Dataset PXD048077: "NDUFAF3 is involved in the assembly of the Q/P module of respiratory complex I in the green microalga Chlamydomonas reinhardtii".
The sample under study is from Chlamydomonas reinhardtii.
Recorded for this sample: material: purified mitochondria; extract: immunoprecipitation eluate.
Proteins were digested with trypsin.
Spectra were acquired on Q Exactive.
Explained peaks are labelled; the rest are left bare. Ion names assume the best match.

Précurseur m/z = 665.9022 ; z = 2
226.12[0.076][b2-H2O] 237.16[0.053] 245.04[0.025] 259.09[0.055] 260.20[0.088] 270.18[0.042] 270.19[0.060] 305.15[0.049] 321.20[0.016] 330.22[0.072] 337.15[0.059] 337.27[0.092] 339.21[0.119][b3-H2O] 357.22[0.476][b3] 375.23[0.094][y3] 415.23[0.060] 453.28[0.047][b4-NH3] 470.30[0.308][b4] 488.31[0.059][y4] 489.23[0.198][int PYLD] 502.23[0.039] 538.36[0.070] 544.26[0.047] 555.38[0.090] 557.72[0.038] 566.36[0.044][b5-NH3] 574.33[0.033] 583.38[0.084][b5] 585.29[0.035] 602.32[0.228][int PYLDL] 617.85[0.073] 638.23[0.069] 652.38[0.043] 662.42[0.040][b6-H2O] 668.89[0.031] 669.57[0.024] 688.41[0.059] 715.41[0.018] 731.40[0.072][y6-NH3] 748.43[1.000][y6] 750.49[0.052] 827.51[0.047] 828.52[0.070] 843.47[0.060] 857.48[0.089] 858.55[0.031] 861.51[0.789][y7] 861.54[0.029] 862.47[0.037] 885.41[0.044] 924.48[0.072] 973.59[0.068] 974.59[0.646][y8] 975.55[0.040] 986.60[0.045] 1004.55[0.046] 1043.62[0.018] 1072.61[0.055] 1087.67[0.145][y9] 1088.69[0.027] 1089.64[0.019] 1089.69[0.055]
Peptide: DKLILPYLDLK
Certainty: 0.99
Also possible: none found
PTMs: none; Formula: C64H107N13O17; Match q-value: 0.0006; Protein: Isocitrate dehydrogenase [NADP] (CHLRE_04g214500v5, A0A2K3DTT8); Residues: 59-69; Taxon: Chlamydomonas reinhardtii; Measured neutral mass: 1329.790 Da